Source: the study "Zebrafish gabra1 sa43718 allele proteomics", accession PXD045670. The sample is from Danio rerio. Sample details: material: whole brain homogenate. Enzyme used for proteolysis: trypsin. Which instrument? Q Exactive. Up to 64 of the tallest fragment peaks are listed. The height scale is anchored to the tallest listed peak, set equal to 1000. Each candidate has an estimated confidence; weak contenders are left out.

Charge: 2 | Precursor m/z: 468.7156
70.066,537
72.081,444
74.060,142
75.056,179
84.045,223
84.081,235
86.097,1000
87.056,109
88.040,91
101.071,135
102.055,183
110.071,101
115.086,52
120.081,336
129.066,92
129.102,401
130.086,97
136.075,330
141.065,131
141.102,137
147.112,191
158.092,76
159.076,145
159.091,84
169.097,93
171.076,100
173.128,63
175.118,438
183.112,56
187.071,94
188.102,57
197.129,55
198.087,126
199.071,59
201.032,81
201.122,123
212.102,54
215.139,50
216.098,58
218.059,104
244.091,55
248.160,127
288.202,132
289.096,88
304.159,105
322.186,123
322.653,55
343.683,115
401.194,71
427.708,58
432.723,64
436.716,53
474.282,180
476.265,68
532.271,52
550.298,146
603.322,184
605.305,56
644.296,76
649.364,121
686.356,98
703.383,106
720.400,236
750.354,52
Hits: {"ADM[Oxidation]EWIR": "50%", "ADM[Oxidation]EWLR": "50%"}
Leucine and isoleucine cannot be told apart here.
Observed mass: 935.417 Da
Peak identities (best match): [(86.097, "immonium L/I"), (175.118, "y1"), (84.045, "immonium E-H2O"), (603.322, "y4"), (102.055, "immonium E"), (474.282, "y3"), (159.076, "a2"), (288.202, "y2"), (686.356, "y5-CH4SO"), (187.071, "b2"), (88.040, "immonium D"), (159.091, "immonium W"), (158.092, "y1-NH3"), (436.716, "precursor-CH4SO(2+)"), (750.354, "y5")]
Likely also present: GC[Carbamidomethyl]AVVEFR (2+), giving b2 218.059, b3 289.096, y2 322.186, y4 550.298, y5 649.364, y6 720.400